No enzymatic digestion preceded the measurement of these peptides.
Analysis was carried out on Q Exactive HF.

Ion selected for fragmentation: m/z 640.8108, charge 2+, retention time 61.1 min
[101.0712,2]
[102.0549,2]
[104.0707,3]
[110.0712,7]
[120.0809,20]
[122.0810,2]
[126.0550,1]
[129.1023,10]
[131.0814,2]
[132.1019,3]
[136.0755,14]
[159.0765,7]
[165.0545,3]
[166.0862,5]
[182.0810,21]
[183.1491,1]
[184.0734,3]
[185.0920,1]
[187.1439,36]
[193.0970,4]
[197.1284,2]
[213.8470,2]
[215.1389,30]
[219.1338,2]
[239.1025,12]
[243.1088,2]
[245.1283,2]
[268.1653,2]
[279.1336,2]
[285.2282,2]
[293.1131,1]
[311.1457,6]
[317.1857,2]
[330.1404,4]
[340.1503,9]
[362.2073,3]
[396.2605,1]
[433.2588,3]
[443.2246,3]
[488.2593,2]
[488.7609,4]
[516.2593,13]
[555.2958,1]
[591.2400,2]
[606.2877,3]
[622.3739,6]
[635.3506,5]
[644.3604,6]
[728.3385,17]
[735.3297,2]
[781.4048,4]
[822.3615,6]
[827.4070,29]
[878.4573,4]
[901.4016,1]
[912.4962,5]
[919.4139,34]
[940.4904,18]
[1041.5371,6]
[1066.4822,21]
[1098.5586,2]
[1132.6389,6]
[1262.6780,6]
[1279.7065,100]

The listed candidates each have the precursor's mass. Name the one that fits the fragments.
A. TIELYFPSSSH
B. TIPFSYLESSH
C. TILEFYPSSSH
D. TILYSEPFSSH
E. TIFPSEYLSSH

E, sequence TIFPSEYLSSH. Matching the b and y ions to the spectrum gives 4 for A, 6 for B, 4 for C, 4 for D and 10 for E.

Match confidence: 99%
Fragment assignments: 102.0549 = E immonium, 110.0712 = H immonium, 120.0809 = F immonium, 136.0755 = Y immonium, 187.1439 = a2, 197.1284 = b2-H2O, 215.1389 = b2, 243.1088 = y2, 330.1404 = y3, 362.2073 = b3, 443.2246 = y4, 606.2877 = y5, 735.3297 = y6, 822.3615 = y7, 901.4016 = y8-H2O, 919.4139 = y8, 1066.4822 = y9